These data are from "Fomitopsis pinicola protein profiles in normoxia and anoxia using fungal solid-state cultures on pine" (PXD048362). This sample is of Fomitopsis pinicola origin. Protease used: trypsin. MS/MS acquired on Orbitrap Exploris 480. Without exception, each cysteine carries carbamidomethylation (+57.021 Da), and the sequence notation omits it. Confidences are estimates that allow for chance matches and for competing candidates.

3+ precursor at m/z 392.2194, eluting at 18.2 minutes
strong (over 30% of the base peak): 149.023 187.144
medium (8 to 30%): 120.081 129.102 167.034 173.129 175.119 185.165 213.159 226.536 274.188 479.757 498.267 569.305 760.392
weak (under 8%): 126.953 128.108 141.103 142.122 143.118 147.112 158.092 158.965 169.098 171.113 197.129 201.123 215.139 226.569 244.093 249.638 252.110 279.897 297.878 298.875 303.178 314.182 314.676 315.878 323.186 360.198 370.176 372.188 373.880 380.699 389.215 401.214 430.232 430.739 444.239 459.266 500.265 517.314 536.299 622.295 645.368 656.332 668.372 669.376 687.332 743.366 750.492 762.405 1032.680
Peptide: TLTVDQKDVR (prob. 0.99)
Theoretical neutral mass: 1173.6354 Da
Precursor error: +0.9 ppm
Bonds covered: 8 of 9
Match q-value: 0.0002
Measured neutral mass: 1173.636 Da
Order not shown by the fragments: T1-L2
Ions assigned: 158.092 is y1-NH3 | 175.119 is y1 | 187.144 is a2 | 197.129 is b2-H2O | 215.139 is b2 | 274.188 is y2 | 314.182 is y5-H2O²⁺ | 314.676 is y5-NH3²⁺ | 323.186 is y5²⁺ | 372.188 is y3-NH3 | 380.699 is y6²⁺ | 389.215 is y3 | 430.232 is y7²⁺ | 517.314 is y4 | 645.368 is y5 | 743.366 is y6-NH3 | 760.392 is y6